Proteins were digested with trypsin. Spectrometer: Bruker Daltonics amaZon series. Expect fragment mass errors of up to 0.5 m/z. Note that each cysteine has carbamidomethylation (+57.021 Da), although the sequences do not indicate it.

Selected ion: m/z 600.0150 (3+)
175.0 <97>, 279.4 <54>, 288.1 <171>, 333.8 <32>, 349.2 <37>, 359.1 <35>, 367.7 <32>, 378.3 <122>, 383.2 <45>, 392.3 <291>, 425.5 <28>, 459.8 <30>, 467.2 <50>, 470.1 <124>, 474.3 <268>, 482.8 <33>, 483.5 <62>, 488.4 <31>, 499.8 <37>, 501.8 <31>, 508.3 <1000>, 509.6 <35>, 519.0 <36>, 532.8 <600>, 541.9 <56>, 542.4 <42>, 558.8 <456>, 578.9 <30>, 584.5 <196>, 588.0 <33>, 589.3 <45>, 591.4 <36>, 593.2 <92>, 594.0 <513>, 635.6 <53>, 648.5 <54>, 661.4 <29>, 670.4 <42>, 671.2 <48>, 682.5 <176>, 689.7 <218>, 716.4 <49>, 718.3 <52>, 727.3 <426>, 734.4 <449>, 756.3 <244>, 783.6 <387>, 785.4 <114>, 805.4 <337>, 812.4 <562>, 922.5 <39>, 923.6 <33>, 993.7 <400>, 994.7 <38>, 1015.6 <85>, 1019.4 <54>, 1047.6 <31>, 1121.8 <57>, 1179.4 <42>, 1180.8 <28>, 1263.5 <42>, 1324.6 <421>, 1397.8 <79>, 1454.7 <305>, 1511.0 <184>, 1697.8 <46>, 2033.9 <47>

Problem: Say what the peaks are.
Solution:
175.0  y1 +R
288.1  y2 +L
474.3  y4 +EG
734.4  y6 +ME
367.7  y6^2
805.4  y7 +A
459.8  y8^2 +I
1015.6  y9 +P
508.3  y9^2
558.8  y10^2 +T
682.5  b6
783.6  b7 +T
392.3  b7^2
993.7  b9 +PI
532.8  b10^2 +A
1324.6  b12 +ME
727.3  b13^2 +E
1511.0  b14 +G
812.4  b15^2 +L
716.4  y6-H2O
1454.7  y13-NH3
488.4  b9-H2O^2
1047.6  b10-NH3
589.3  b11-H2O^2
756.3  b14^2 or y14-H2O^2
594.0  precursor-H2O^3
994.7  b9 13C

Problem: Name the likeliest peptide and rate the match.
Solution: IRGELITPIAMEEGLR, 0.99

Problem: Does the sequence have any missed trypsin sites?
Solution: Yes, 1: after R2.